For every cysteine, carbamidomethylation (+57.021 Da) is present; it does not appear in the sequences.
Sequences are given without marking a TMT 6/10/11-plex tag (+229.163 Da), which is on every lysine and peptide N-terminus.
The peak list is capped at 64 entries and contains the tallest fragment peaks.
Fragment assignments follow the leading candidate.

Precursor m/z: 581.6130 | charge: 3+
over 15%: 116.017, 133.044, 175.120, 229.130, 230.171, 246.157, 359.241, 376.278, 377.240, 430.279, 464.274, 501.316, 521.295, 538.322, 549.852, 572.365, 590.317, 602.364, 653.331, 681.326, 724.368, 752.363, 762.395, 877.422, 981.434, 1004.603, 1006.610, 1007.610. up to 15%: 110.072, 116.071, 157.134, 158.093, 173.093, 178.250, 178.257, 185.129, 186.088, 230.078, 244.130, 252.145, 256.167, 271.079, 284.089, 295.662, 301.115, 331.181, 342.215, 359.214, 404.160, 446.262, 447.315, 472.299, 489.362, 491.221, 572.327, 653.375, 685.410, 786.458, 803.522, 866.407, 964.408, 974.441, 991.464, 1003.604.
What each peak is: y1 +R at 175.120, y2 +A at 246.157, y3 +I at 359.241, y4 +A at 430.279, y5 +A at 501.316, y6 +T at 602.364, y7 +C at 762.395, y8 +D at 877.422, y9 +N at 991.464, b1 +F at 377.240, b2 +S at 464.274, b3 +G at 521.295, b4 +C at 681.326, b5 +A at 752.363, b6 +N at 866.407, b7 +D at 981.434, y1-NH3 at 158.093, y2-NH3 at 229.130, y3-NH3 at 342.215, y9-NH3 at 974.441, b2-H2O at 446.262, b7-NH3 at 964.408, a4 at 653.331, a5 at 724.368, internal AI-CO at 157.134, internal TA at 173.093, internal AI at 185.129, internal AN at 186.088, internal ND at 230.078, internal TAA at 244.130, internal AAI at 256.167, internal AND at 301.115, internal CTAA at 404.160, Imm-C(cam) at 133.044, tag ion at 230.171
Proposed peptide: FSGCANDCTAAIAR (0.99)
Molecular formula: C68[13C]4H116N21[15N]O24S2
Precursor mass error: +5.3 ppm
Share of listed intensity explained: 70%
Bonds covered: 13 of 13
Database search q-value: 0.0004
Protein match: Sulfite reductase, dissimilatory-type alpha subunit (Dhaf_0252, B8G0Q1)
Residues: 204-217
Species: Desulfitobacterium hafniense
Stretches of unproven order: none

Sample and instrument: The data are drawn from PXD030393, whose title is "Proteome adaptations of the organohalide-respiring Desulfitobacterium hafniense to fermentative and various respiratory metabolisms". The sample derives from Desulfitobacterium hafniense DCB-2. Recorded for this sample: strain: DCB-2; material: cells; extract: OFF-Gel peptide fraction; fraction: 04. Enzyme used for proteolysis: trypsin. The mass spectrometer used was Orbitrap Fusion Lumos, with HCD as the fragmentation method.